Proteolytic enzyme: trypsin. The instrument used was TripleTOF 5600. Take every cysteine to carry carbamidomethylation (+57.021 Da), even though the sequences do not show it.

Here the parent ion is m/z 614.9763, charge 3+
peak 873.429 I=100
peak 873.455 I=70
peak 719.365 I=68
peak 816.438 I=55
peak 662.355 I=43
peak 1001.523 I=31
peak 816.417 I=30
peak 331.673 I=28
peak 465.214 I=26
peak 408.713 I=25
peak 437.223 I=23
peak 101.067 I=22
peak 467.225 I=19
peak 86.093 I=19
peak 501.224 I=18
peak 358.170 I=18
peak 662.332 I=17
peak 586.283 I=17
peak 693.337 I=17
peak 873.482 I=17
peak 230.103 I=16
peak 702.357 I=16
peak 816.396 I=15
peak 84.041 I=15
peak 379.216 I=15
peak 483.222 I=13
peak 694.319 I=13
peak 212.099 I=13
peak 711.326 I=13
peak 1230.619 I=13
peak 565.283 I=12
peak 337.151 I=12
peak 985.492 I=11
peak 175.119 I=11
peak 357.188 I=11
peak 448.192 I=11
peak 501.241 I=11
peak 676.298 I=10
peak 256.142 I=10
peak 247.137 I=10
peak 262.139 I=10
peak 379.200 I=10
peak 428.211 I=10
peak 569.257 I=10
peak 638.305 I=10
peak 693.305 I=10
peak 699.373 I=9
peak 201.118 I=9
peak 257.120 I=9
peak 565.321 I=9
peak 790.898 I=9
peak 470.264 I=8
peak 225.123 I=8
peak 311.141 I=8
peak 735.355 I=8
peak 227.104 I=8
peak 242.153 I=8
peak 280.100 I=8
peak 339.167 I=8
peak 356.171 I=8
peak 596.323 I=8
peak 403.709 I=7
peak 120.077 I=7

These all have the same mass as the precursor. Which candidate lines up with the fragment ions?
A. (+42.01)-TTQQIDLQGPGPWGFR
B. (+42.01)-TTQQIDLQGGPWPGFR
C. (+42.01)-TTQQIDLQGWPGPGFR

The peptide is (+42.01)-TTQQIDLQGPGPWGFR (A).

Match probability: 99%
Matched peaks: 175.12 (y1), 227.10 (b2-H2O), 331.67 (y5^2), 358.17 (internal-TQQ), 379.22 (y3), 408.71 (y7^2), 437.22 (y8^2), 483.22 (b4-H2O), 501.22 (b4), 501.24 (y9^2), 565.28 (y4), 662.33 (y5), 711.33 (b6-H2O), 719.37 (y6), 790.90 (y14-H2O^2), 816.42 (y7), 873.43 (y8)